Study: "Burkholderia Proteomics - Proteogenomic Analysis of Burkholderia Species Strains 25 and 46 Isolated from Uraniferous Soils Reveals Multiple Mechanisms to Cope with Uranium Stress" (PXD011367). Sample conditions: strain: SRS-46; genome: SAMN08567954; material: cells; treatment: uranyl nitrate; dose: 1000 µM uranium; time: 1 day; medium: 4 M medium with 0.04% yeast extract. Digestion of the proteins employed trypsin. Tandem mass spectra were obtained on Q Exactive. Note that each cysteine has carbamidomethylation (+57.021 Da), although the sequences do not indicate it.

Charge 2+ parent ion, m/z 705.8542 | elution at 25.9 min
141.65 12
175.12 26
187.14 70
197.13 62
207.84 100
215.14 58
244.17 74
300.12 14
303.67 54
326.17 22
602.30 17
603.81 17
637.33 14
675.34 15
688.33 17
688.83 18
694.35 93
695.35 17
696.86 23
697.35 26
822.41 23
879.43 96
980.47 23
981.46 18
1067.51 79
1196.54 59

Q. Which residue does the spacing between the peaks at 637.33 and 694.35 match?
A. The match is glycine (G): gap 57.02, residue mass 57.02.

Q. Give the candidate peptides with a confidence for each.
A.
#1 ITESTGQGAYVER [fairly high]

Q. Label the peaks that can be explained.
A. 175.12 (y1), 187.14 (a2), 197.13 (b2-H2O), 215.14 (b2), 326.17 (b3-H2O), 637.33 (y5), 694.35 (y6), 822.41 (y7), 879.43 (y8), 980.47 (y9), 1067.51 (y10), 1196.54 (y11)

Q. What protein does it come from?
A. Small-conductance mechanosensitive channel (DF015_22150, A0AB74D4G8, Burkholderia ubonensis), residues 55 to 67; it is shared, with other genes numbering 2.

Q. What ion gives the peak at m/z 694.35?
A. For m/z 694.35, the assignment is y6: the last 6 residues (GAYVER), charge 1+.

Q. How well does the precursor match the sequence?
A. The theoretical value, m/z 705.8466, yields a relative error of +10.7 ppm.